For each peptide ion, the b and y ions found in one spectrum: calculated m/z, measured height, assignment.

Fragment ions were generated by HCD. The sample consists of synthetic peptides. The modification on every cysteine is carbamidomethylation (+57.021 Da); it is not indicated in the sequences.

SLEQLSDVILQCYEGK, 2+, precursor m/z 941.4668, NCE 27
```text
147.11,2 y1
201.12,25 b2
204.13,19 y2
330.17,18 b3
333.18,12 y3
458.22,36 b4
496.24,18 y4
571.31,30 b5
656.27,50 y5
658.34,8 b6
773.37,11 b7
776.89,5 y13++
784.33,44 y6
841.41,3 y14++
872.44,23 b8
897.41,77 y7
985.52,15 b9
1010.50,63 y8
1098.60,5 b10
1109.57,23 y9
1224.59,33 y10
1226.66,2 b11
1311.62,100 y11
1386.69,2 b12
1424.71,33 y12
1552.77,8 y13
1681.81,4 y14
```

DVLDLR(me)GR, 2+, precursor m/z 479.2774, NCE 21
```text
175.12,1 y1
215.10,8 b2
232.14,3 y2
258.17,93 y4++
315.69,6 y5++
328.19,2 b3
363.71,3 b6++
372.23,7 y6++
421.76,100 y7++
443.21,3 b4
515.34,3 y4
630.37,2 y5
726.41,6 b6
```

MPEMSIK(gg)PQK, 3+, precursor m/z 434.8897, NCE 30
```text
147.11,17 y1
186.62,4 y3++
229.10,4 b2
275.17,9 y2
358.14,24 b3
372.22,100 y3
489.18,6 b4
576.22,13 b5
586.31,12 y9++
614.36,23 y4
689.30,3 b6
814.48,9 y6
945.52,10 y7
1074.56,5 y8
```

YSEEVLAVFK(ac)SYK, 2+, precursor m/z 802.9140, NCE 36
```text
147.11,23 y1
251.10,43 b2
310.18,27 y2
380.15,24 b3
397.21,82 y3
509.19,37 b4
567.31,82 y4
608.26,6 b5
714.38,100 y5
721.34,1 b6
792.38,1 b7
813.45,60 y6
884.49,98 y7
997.57,87 y8
1096.64,27 y9
1225.68,11 y10
1354.73,5 y11
1441.76,5 y12
```

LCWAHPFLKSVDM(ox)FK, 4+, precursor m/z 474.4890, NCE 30
```text
147.11,15 y1
274.12,32 b2
294.18,12 y2
328.16,1 y5++
334.65,5 b5++
371.68,3 y6++
409.89,30 y10+++
435.72,13 y7++
441.22,19 y3
455.57,15 y11+++
456.71,3 b7++
460.20,6 b3
479.25,6 y12+++
531.24,5 b4
541.28,25 y13+++
556.24,40 y4
565.80,15 y9++
583.61,1 b14+++
594.62,55 y14+++
614.33,100 y10++
655.31,20 y5
668.30,5 b5
682.86,24 y11++
718.37,37 y12++
742.34,67 y6
811.41,9 y13++
870.44,22 y7
912.42,17 b7
983.52,11 y8
1130.59,5 y9
1227.64,18 y10
```